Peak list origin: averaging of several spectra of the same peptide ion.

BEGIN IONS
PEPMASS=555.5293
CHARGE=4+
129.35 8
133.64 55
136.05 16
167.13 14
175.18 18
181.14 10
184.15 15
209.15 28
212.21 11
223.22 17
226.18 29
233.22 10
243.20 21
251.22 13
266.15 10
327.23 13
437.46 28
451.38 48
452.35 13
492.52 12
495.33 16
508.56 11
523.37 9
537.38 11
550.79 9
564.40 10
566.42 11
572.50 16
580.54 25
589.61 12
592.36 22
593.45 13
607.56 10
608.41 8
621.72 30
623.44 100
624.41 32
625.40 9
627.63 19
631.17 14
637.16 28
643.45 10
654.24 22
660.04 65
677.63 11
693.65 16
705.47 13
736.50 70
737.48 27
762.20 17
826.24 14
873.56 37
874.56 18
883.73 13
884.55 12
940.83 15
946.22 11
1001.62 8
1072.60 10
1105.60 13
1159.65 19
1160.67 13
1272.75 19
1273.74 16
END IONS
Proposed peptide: NQPNDGAHILSAQHLGDLYR
Match probability: 99%
Share of listed intensity explained: 59%
Order not fixed by the main ion series: N1-Q2, G6-A7, L18-Y19
Annotated peaks: {"136.05": "imm Y", "175.18": "y(1)", "226.18": "b(2)-17 or y(3)(2+)", "243.20": "b(2)", "437.46": "y(7)(2+)", "451.38": "y(3)", "452.35": "y(3) isotope", "566.42": "y(4)", "580.54": "y(10)(2+)", "623.44": "y(5)", "624.41": "y(5) isotope", "637.16": "y(11)(2+)", "660.04": "y(18)(3+)", "693.65": "y(12)(2+)", "736.50": "y(6)", "737.48": "y(6) isotope", "762.20": "y(13)(2+)", "826.24": "y(15)(2+)", "873.56": "y(7)", "874.56": "y(7) isotope", "883.73": "y(16)(2+)", "940.83": "y(17)(2+)", "1001.62": "y(8)", "1072.60": "y(9)", "1159.65": "y(10)", "1160.67": "y(10) isotope", "1272.75": "y(11)", "1273.74": "y(11) isotope"}

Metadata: Derived from Zea mays. Fragmentation = HCD. Fragment m/z values are accurate only to about 0.5.